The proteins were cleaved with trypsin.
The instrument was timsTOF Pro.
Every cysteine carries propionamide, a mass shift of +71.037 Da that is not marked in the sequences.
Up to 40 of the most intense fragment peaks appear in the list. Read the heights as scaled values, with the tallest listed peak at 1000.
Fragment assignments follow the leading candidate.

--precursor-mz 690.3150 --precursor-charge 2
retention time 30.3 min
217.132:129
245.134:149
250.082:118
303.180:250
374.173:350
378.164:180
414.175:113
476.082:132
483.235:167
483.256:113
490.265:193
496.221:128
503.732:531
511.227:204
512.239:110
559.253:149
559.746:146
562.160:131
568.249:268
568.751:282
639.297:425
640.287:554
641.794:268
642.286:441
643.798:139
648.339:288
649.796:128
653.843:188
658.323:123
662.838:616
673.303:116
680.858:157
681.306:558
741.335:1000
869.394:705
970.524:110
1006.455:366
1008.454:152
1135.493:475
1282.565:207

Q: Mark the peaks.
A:
303.18  y2
640.29  y4
741.34  y5
869.39  y6
1006.46  y7
503.73  y7++
1135.49  y8
568.25  y8++
1282.57  y9
641.79  y9++
374.17  b3
511.23  b4
639.30  b5
559.25  y8-H2O++
559.75  y8-NH3++
217.13  a2
483.24  a4
681.31  prec-H2O++
414.18  int FEH
568.75  y8++ isotope

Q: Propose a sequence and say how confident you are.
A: PFEHQTYCQR (confident, 99%)

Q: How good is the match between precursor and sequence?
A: Error +4.8 ppm vs. calculated m/z 690.3117.